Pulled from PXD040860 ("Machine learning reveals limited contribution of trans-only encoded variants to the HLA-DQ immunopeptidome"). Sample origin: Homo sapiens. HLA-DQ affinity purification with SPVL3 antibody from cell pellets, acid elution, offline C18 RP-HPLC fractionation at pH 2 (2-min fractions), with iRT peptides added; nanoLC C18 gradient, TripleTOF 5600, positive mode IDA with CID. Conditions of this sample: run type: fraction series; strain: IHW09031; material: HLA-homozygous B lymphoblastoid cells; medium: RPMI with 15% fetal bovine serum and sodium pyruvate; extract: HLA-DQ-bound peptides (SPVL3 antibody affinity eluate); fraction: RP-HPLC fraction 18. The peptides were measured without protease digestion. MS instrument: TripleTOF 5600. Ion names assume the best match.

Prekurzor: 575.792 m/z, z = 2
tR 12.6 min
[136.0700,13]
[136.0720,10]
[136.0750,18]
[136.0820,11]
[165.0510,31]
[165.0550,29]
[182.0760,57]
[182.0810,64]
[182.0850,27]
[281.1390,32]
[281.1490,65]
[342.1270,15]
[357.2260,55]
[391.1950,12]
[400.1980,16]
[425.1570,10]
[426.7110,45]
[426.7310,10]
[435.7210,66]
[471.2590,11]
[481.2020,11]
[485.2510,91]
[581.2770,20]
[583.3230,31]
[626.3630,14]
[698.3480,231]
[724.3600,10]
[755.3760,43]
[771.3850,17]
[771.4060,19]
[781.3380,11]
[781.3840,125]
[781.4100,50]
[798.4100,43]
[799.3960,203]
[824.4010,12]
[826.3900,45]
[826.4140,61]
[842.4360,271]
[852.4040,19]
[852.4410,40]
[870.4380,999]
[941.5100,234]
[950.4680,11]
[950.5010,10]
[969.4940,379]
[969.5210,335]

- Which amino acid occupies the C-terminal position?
  Y (tyrosine).

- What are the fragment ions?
  y1 (182.08) | y2 (281.15) | y8 (950.47) | b3 (357.23) | b5 (583.32) | b6 (698.35) | b7 (799.40) | b7++ (400.20) | b8 (870.44) | b8++ (435.72) | b9 (969.49) | b9++ (485.25) | b7-H2O (781.38) | b7-H2O++ (391.20) | b8-H2O (852.40) | b8-H2O++ (426.71) | a7 (771.41) | a8 (842.44) | a9 (941.51) | int PED (342.13) | immonium Y (136.08)

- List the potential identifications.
  1. SLRPEDTAVY - firm, 99%

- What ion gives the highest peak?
  At m/z 870.4380: b8, corresponding to the first 8 residues (SLRPEDTA), charge 1+.

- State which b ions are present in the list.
  b3, b5, b6, b7, b8 and b9.

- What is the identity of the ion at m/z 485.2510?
  The peak at m/z 485.2510 is assigned to b9++, which represents the first 9 residues (SLRPEDTAV), charge 2+.

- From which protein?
  Immunoglobulin gamma-1 heavy chain (P0DOX5), residues 85 to 94.